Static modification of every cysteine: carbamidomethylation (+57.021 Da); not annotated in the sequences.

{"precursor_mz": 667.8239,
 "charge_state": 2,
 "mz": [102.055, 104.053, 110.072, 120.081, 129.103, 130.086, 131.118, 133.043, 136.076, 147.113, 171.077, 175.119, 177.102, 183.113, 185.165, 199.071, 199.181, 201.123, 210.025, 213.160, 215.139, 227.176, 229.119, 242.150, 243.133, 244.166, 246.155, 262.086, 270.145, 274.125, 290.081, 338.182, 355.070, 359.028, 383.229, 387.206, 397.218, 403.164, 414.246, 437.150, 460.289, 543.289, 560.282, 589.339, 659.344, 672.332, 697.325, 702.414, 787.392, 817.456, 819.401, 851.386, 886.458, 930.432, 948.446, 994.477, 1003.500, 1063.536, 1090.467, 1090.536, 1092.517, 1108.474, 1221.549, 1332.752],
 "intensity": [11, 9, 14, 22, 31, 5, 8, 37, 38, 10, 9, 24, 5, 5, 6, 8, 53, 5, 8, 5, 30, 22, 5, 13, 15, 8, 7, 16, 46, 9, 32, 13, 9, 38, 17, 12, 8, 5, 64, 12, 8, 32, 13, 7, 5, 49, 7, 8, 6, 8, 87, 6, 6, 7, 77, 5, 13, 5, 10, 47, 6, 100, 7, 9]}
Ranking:
* ILCEFEEPAAR 0.99
Mods: only the fixed ones | Chemical formula: C58H91N15O19S | Matched intensity: 58% | Bond coverage: 9 of 10 | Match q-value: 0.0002 | Neutral mass: 1333.633 Da | Order not shown by the fragments: P8-A9
Ions assigned:
1108.474: y9
819.401: y7
948.446: y8
414.246: y4
199.181: a2
672.332: y6
133.043: Imm-C(cam)
543.289: y5
290.081: CE internal
175.119: y1
120.081: Imm-F
227.176: b2
262.086: CE-CO internal
437.150: CEF internal
387.206: b3
102.055: Imm-E
1090.467: y9-H2O
274.125: LC internal
397.218: y4-NH3
1221.549: y10
930.432: y8-H2O
246.155: y2
403.164: LCE internal

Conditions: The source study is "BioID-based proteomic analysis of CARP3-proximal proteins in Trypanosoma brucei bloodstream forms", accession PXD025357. Taxon: Trypanosoma brucei. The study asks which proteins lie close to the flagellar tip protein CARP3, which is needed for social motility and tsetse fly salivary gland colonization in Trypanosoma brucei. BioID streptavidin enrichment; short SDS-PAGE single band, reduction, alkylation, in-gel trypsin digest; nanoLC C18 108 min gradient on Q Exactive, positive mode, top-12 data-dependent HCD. The sample: material: cells; time: bloodstream form. The proteins underwent trypsin digestion. Instrument = Q Exactive. The software merged each recognised isotope cluster into one peak at charge 1.